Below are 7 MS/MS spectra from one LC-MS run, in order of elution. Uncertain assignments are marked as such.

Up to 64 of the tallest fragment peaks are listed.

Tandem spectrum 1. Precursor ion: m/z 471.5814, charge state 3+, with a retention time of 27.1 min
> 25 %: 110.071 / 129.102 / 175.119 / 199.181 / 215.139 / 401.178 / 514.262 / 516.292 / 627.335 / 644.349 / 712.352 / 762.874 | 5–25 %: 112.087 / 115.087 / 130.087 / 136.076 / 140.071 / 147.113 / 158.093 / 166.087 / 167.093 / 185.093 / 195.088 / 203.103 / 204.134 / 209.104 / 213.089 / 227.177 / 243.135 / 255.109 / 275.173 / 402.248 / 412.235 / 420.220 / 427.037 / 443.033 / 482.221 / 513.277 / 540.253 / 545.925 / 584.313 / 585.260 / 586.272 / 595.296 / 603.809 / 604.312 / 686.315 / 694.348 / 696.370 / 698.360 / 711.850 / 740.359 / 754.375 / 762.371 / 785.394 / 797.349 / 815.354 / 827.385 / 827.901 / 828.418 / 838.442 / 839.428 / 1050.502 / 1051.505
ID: REDLLSNATHAGK isolated at M+1, 0.90
Chemical formula: C58H98N20O21
Peak identities: 110.071 imm(H) | 112.087 imm(R-NH3) | 129.102 y1-H2O | 130.087 y1-NH3 | 147.113 y1 | 204.134 y2 | 275.173 y3 | 401.178 b3 | 412.235 y4 | 513.277 y5 | 514.262 b4 | 584.313 y6 | 627.335 b5 | 696.370 b6-H2O | 698.360 y7 | 785.394 y8 | 828.418 b7
Probable co-eluting peptide: LLETTDRPDGHQNNLR/4 at m/z 470.49, with 175.119 y1 | 227.177 b2 | 402.248 y3 | 516.292 y4 | 644.349 y5 | 1050.502 y9

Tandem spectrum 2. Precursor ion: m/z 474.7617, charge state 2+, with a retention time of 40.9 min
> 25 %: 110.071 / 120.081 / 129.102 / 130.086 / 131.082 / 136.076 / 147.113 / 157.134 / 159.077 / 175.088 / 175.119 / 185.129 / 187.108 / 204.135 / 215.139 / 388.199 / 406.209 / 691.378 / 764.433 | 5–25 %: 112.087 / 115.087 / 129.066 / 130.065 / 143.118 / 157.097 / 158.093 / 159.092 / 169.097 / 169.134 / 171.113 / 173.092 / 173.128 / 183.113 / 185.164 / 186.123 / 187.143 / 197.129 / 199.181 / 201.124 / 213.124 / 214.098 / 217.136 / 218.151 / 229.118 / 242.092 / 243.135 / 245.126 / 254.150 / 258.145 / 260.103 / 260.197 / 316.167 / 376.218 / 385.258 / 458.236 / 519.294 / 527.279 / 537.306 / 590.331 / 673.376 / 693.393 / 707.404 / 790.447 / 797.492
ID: GTVWEKTK, 0.50 / EKTIAQMK, 0.10 / anything else, 0.40
Another sequence also explains some of the peaks.
Peak identities, assuming the first: 129.102 y1-H2O | 130.086 y1-NH3 | 131.082 a2 | 147.113 y1 | 159.077 b2 | 159.092 imm(W) | 258.145 b3 | 691.378 y5 | 790.447 y6

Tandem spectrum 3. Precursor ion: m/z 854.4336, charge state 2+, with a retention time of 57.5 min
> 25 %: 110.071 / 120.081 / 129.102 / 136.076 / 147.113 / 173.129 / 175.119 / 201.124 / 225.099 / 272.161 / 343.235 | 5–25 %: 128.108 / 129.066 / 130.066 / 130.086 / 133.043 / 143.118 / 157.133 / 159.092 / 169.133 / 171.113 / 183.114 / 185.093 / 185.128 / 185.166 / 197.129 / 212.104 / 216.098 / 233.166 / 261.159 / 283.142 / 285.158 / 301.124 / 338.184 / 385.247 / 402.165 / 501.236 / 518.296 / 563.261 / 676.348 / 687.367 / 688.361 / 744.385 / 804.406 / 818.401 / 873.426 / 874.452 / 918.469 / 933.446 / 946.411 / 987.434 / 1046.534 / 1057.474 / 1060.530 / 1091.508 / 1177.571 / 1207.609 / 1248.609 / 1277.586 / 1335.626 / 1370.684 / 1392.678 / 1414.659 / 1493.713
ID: SHIYFWNLEGGGLSK, 0.90
Chemical formula: C80H114N20O22
Peak identities: 110.071 imm(H) | 120.081 imm(F) | 129.102 y1-H2O | 130.086 y1-NH3 | 136.076 imm(Y) | 147.113 y1 | 159.092 imm(W) | 225.099 b2 | 285.158 GGGL internal | 338.184 b3 | 501.236 b4 | 518.296 y6 | 874.452 y9 | 1060.530 y10 | 1207.609 y11 | 1370.684 y12
Probable co-eluting peptide: TNTGSAMLEQIAMADR/2 at m/z 854.90, with 175.119 y1 | 216.098 b2 | 563.261 y5 | 676.348 y6 | 804.406 y7 | 933.446 y8 | 1046.534 y9 | 1177.571 y10 | 1248.609 y11 | 1493.713 y14

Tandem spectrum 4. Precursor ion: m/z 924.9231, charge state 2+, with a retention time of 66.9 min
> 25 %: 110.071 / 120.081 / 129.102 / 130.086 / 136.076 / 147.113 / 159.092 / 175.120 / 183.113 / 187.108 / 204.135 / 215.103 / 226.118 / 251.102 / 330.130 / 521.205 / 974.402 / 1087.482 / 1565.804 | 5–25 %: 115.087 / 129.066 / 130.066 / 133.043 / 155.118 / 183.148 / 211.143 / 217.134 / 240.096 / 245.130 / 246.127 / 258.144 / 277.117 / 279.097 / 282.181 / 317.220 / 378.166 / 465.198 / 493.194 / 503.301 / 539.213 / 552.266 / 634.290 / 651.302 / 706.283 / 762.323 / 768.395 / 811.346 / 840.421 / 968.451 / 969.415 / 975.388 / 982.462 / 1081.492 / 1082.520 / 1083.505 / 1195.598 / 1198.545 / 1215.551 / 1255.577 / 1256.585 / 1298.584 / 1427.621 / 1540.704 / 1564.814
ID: FPLEM(+15.99)QIYC(+57.02)FDVDR, 0.99
Chemical formula: C83H121N19O25S2
Peak identities: 120.081 imm(F) | 133.043 imm(C(cam)) | 136.076 imm(Y) | 175.120 y1 | 217.134 a2 | 245.130 b2 | 330.130 DVD internal | 634.290 b5 | 651.302 y5 | 811.346 y6 | 974.402 y7 | 1087.482 y8 | 1198.545 b9 | 1215.551 y9 | 1298.584 y10-CH4SO

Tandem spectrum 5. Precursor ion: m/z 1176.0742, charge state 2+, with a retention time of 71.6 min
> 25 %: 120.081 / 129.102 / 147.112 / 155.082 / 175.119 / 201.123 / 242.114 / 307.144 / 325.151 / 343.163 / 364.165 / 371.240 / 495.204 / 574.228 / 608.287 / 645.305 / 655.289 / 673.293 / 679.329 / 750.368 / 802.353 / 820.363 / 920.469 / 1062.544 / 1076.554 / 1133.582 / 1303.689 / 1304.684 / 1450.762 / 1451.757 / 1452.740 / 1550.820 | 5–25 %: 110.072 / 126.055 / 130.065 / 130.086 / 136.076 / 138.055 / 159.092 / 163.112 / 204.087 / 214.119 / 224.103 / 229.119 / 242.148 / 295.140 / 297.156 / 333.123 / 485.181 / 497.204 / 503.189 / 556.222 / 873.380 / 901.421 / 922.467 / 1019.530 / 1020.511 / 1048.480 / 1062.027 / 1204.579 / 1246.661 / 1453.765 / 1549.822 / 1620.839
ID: VEPGSTC(+57.02)AVFGLGGVGLAAIMGC(+57.02)K, 0.90
Chemical formula: C101H167N27O31S3
Peak identities: 120.081 imm(F) | 129.102 y1-H2O | 130.086 y1-NH3 | 147.112 y1 | 155.082 PG internal | 201.123 a2 | 214.119 GGV internal | 224.103 PGS-H2O internal | 229.119 b2 | 242.114 PGS internal | 242.148 GLA internal | 307.144 y2 | 333.123 TC(+57.02)A internal | 343.163 PGST internal | 364.165 y3 | 495.204 y4 | 503.189 PGSTC(+57.02) internal | 574.228 PGSTC(+57.02)A internal | 608.287 y5 | 679.329 y6 | 750.368 y7 | 802.353 b8 | 901.421 b9 | 920.469 y9 | 1019.530 y10 | 1048.480 b10 | 1062.027 y22^2+ | 1076.554 y11 | 1133.582 y12 | 1246.661 y13 | 1303.689 y14 | 1304.684 y14 isotope | 1450.762 y15 | 1451.757 y15 isotope | 1549.822 y16 | 1550.820 y16 isotope | 1620.839 y17

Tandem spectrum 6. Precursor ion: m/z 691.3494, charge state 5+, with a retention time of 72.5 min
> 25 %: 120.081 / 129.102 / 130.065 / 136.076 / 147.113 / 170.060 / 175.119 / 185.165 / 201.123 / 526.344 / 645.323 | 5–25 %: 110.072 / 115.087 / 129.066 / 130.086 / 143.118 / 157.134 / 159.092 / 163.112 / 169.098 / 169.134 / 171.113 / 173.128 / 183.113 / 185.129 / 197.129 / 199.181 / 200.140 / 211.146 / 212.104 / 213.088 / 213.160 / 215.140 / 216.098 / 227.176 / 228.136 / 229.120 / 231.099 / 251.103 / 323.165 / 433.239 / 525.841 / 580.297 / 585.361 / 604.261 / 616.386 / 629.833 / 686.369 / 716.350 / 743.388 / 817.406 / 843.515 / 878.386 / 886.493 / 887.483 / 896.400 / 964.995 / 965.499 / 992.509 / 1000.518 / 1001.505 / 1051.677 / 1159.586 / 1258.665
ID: LDTNTSTYLMSLLANDTLNIVASDHRPFTTK, 0.90
Chemical formula: C150H242N40O51S
Peak identities: 110.072 imm(H) | 120.081 imm(F) | 129.102 y1-H2O | 130.086 y1-NH3 | 136.076 imm(Y) | 147.113 y1 | 201.123 a2 | 229.120 b2 | 580.297 y10^2+ | 629.833 y11^2+ | 686.369 y12^2+ | 743.388 y13^2+ | 878.386 b8-H2O | 886.493 y7 | 896.400 b8 | 964.995 y17^2+ | 965.499 y17^2+ isotope | 1000.518 y18^2+ | 1001.505 y8 | 1159.586 y10 | 1258.665 y11

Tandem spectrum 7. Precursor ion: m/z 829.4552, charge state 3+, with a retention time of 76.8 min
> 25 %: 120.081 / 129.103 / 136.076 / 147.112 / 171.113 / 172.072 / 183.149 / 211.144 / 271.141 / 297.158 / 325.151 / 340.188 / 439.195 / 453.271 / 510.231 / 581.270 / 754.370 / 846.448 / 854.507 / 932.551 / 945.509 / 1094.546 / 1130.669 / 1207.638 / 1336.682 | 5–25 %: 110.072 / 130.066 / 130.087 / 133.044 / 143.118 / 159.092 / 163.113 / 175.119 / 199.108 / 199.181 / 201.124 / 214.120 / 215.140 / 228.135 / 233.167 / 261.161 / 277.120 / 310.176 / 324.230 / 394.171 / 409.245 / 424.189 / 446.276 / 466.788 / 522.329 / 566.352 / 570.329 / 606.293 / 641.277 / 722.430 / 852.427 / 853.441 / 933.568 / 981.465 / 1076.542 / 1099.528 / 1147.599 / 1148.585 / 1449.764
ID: GNVLSLEC(+57.02)IAEGLPTPIIYWIK, 0.90
Chemical formula: C116H184N26O32S
Peak identities: 129.103 y1-H2O | 130.087 y1-NH3 | 133.044 imm(C(cam)) | 136.076 imm(Y) | 147.112 y1 | 159.092 imm(W) | 172.072 b2 | 271.141 b3 | 409.245 LPTP internal | 446.276 y3 | 466.788 y7^2+ | 522.329 PTPII internal | 722.430 y5 | 932.551 y7 | 1130.669 y9
Probable co-eluting peptide: LPLEILEFVQEAMK/2 at m/z 830.45, with 211.144 b2 | 324.230 b3 | 453.271 b4 | 606.293 y5 | 852.427 y7 | 1207.638 y10 | 1336.682 y11 | 1449.764 y12

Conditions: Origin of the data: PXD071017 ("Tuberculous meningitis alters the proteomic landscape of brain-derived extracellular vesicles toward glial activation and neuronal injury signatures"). The origin of the sample is Oryctolagus cuniculus. Sample details: material: brain-derived extracellular vesicles. Digestion protease: trypsin. MS/MS acquired on Orbitrap Exploris 240.